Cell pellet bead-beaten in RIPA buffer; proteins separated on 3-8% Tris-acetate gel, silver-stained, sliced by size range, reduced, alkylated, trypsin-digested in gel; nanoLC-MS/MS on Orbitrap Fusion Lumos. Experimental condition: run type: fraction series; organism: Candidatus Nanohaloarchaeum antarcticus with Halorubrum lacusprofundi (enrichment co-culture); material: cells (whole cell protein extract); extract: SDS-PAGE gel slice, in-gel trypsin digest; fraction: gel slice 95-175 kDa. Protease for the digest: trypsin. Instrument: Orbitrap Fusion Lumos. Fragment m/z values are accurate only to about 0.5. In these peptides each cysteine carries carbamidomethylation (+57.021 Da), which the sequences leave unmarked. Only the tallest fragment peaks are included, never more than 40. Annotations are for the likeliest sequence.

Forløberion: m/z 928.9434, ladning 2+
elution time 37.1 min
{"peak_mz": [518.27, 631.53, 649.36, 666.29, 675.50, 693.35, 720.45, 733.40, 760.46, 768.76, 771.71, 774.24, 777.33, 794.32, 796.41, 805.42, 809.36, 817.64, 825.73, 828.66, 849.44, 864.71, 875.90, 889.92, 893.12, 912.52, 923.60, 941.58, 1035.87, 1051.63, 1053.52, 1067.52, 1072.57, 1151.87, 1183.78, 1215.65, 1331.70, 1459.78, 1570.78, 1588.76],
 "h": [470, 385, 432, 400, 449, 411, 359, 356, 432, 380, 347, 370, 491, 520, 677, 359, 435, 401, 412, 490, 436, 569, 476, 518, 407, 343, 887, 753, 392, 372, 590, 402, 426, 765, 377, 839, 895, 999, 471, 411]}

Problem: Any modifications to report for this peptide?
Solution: No.

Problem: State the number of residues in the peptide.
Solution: Number of residues: 15.

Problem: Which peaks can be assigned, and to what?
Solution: 518.27 (y(4)); 631.53 (y(5)); 794.32 (y(6) or y(12)++); 805.42 (b(7)); 923.60 (y(7)); 1215.65 (y(9)); 1459.78 (y(11))

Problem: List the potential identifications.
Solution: IGVQEDYEEYIEELK
Assignment confidence: 0.99

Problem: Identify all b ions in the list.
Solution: b7.

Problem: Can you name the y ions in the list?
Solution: y4, y5, y7, y9 and y11.

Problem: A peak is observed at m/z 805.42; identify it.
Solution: The peak at m/z 805.42 belongs to b(7), i.e. the first 7 residues (IGVQEDY), charge 1+.

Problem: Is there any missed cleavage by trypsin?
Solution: No missed cleavages.